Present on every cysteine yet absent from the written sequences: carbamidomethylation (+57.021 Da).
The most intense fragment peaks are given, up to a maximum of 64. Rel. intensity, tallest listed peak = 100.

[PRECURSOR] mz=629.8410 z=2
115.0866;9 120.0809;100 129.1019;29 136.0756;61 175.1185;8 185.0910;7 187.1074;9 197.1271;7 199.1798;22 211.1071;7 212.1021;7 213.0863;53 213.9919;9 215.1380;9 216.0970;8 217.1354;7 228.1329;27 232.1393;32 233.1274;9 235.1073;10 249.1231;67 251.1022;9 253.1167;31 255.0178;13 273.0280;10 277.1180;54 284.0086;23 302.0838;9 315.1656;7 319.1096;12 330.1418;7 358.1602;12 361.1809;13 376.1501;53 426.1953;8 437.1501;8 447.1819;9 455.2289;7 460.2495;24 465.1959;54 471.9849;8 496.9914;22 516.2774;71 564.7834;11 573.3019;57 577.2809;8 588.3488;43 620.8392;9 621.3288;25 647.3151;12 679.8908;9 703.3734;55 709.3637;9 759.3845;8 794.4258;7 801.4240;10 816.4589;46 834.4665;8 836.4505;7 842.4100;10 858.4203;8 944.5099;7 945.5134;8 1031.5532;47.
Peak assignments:
y1: 175.12
y2: 232.14
y3: 361.18
y4: 460.25
y5: 588.35
y6: 703.37
y7: 816.46
y8: 944.51
y9: 1031.55
y9++: 516.28
y10++: 573.30
b2: 228.13
b3: 315.17
y10-NH3++: 564.78
b2-NH3: 211.11
b4-NH3: 426.20
p-H2O++: 620.84
p-NH3++: 621.33
int(NSQ): 330.14
y8 isotope: 945.51
Putative peptide: INSQLDKVEGR - 99%
Elemental formula: C52H91N17O19 | Error: -0.2 ppm | Cleavages seen: 10 of 10 | Protein match: Acyl-coenzyme A thioesterase THEM4 (THEM4, Q5T1C6) | Location: 196-206 | Taxon: Homo sapiens | Neutral mass: 1257.667 Da

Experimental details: Species sampled: Homo sapiens. Fragmentation was carried out by HCD.